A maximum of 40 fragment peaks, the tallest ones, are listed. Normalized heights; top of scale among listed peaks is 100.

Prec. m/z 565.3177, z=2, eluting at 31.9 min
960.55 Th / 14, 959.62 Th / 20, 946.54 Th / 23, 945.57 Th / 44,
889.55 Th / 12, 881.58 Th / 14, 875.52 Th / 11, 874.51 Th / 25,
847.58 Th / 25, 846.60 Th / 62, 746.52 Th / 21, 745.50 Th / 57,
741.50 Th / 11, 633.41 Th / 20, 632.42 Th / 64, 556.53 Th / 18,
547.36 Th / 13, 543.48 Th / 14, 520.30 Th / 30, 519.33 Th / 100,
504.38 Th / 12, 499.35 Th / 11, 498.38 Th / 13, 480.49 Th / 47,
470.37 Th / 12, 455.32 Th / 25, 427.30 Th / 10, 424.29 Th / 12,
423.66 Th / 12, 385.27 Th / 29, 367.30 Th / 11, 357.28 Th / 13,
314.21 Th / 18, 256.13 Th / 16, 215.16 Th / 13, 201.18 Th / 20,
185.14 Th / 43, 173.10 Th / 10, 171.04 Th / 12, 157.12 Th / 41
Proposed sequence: ALAEILPM[+15.9949]QK 99%
Modified residues: oxidation on M8
Calculated mass: 1128.6213 Da
Intensity explained: 60%
Residues whose order the peaks leave open: A1-L2, P7-K10
Assignments: 519.33 -> y4, 632.42 -> y5, 745.50 -> y6, 874.51 -> y7, 945.57 -> y8, 185.14 -> b2, 256.13 -> b3, 385.27 -> b4, 498.38 -> b5, 367.30 -> b4-H2O, 157.12 -> a2, 357.28 -> a4, 470.37 -> a5, 556.53 -> prec-H2O(2+), 520.30 -> y4 13C, 633.41 -> y5 13C, 746.52 -> y6 13C, 875.52 -> y7 13C, 946.54 -> y8 13C

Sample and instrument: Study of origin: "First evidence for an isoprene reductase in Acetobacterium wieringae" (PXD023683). The protease here was trypsin. Instrument used: Orbitrap Fusion Lumos. Fragmentation used: HCD. Fragment masses are of low resolution, good to about 0.5 m/z.